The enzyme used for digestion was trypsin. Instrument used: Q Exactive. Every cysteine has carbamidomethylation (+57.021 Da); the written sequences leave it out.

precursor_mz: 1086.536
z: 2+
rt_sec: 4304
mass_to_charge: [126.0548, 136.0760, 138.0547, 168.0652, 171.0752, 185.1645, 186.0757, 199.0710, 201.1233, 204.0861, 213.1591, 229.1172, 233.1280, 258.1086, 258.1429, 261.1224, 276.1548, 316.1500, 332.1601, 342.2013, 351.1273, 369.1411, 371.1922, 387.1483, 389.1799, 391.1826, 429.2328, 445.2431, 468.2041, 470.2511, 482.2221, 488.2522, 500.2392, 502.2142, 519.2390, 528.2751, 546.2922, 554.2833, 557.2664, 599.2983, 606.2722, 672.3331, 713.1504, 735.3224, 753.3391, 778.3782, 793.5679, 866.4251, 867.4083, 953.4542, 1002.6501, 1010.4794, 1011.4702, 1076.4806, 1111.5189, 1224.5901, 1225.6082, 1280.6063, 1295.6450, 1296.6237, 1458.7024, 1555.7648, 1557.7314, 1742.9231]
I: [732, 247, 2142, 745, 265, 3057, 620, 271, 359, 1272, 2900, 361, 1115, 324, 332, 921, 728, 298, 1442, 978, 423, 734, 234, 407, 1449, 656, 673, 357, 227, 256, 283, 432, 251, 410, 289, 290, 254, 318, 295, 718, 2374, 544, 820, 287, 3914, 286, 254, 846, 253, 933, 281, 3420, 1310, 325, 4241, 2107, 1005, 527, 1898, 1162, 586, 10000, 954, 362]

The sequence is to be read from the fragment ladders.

The precursor ion at m/z 1086.536 carries charge 2+, so its neutral mass is 2171.057 Da.

The y series is read from the C-terminus and starts from water plus a proton (19.018):
y2 276.1548: +257.1370 = a gap that fits E + K, or R + T (order open)
y3 391.1826: +115.0278 = D
y4 519.2390: +128.0564 = Q
y5 606.2722: +87.0332 = S
y6 753.3391: +147.0669 = F
y7 866.4251: +113.0860 = L/I
y8 953.4542: +87.0291 = S
y9 1010.4794: +57.0252 = G
y10 1111.5189: +101.0395 = T
y12 1295.6450: +184.1261 = a gap that fits A + L/I (order open)
y13 1458.7024: +163.0574 = Y
y14 1555.7648: +97.0624 = P
Going from the last y ion to the whole peptide (MH+): 616.30 = a gap, left open

Beginning at a proton (1.007), read the b ions from the N-terminus:
b2 213.1591: +212.1518 = a gap that fits L/I + V (order open)
b3 342.2013: +129.0422 = E
b4 429.2328: +87.0315 = S

Between the cleavages of b 429.2328 and y 1555.7648, by the precursor mass: 188.07 = a gap that fits G + M, or S + T (order open)

Putting the steps together: (212.1518 Da)ES(188.07 Da)PY(184.1261 Da)TGSLFSQD(257.1370 Da). This is not a full sequence. L = Leu or Ile.

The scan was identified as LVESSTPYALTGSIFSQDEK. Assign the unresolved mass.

LV accounts for the 212.1518 gap (calc. 212.152).
ST accounts for the 188.07 gap (calc. 188.080).
AL accounts for the 184.1261 gap (calc. 184.121).
EK accounts for the 257.1370 gap (calc. 257.138).
Its calculated mass is 2171.063 Da, and the precursor gives 2171.057.

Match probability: 99%
Ion assignments: 276.1548 y2, 391.1826 y3, 519.2390 y4, 606.2722 y5, 753.3391 y6, 866.4251 y7, 953.4542 y8, 1010.4794 y9, 1111.5189 y10, 1295.6450 y12, 1458.7024 y13, 1555.7648 y14, 778.3782 y14 2+, 213.1591 b2, 342.2013 b3, 429.2328 b4, 258.1429 y2-H2O, 502.2142 y4-NH3, 735.3224 y6-H2O, 599.2983 b6-H2O, 185.1645 a2, 201.1233 internal SI, 229.1172 internal VE, 233.1280 internal PY-CO, 261.1224 internal PY, 316.1500 internal VES, 332.1601 internal PYA, 445.2431 internal PYAL, 546.2922 internal PYALT, 136.0760 Imm-Y